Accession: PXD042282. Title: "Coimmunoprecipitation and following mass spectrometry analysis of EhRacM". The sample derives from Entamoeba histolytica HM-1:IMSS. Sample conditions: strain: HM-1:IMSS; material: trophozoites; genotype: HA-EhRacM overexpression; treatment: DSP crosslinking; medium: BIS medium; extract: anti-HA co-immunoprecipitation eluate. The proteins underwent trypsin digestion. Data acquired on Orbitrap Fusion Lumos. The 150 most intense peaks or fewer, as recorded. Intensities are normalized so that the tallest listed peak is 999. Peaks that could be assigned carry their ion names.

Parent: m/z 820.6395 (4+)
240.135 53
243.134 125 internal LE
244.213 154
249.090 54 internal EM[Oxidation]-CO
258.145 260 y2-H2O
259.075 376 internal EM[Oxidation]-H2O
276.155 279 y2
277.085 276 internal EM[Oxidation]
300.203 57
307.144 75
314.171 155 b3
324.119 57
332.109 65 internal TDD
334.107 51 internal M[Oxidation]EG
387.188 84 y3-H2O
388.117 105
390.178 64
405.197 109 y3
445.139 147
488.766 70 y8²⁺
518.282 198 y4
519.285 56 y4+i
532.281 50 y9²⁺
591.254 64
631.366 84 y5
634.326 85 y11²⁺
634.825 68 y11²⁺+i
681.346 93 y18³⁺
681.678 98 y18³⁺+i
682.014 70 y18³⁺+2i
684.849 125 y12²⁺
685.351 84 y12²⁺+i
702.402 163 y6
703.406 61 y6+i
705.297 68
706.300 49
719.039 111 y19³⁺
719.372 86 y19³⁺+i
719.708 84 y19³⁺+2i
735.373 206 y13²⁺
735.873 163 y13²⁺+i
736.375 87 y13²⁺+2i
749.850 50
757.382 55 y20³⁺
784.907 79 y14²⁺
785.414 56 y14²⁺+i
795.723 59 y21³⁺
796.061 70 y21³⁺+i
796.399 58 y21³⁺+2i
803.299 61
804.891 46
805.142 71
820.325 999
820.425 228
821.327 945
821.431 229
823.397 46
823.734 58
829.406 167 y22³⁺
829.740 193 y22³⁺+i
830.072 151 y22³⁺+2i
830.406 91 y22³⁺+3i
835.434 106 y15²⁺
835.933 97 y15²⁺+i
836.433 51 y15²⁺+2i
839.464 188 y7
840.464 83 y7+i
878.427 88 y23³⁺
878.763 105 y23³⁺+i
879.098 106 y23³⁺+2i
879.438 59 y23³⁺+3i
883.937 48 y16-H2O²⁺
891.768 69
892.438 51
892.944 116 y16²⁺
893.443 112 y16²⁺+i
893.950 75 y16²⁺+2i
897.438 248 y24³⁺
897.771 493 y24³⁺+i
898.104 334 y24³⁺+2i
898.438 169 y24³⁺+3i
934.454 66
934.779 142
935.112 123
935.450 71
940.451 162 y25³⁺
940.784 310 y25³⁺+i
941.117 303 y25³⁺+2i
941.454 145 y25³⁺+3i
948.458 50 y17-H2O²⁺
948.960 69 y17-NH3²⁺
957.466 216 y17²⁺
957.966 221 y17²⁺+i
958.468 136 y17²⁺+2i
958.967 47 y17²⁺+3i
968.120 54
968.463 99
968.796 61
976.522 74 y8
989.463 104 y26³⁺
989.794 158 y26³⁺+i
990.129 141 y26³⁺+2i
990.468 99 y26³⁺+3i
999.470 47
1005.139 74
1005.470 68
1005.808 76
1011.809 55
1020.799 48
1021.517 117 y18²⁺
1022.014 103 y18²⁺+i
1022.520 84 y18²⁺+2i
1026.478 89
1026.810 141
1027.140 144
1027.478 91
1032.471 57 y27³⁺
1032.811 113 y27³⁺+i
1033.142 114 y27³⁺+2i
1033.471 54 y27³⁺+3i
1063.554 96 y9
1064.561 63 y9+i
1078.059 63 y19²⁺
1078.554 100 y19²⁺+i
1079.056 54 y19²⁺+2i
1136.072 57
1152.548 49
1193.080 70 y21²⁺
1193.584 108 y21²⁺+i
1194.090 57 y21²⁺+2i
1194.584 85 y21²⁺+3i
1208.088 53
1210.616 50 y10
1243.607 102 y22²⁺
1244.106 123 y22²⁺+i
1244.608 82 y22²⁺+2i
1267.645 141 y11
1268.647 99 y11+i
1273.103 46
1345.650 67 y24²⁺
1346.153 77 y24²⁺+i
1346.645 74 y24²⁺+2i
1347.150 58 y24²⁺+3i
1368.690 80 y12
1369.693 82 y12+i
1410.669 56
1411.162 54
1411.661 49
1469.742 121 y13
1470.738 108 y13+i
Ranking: {"ALEM[Oxidation]EGFTDDLKEDTVTTGFSHHAILEEK": 0.99}
Theoretical neutral mass: 3278.5289 Da
Error: -0.0 ppm
Share of listed intensity explained: 69%
Cleavages seen: 26 of 28
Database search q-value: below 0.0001
Taxon: Entamoeba histolytica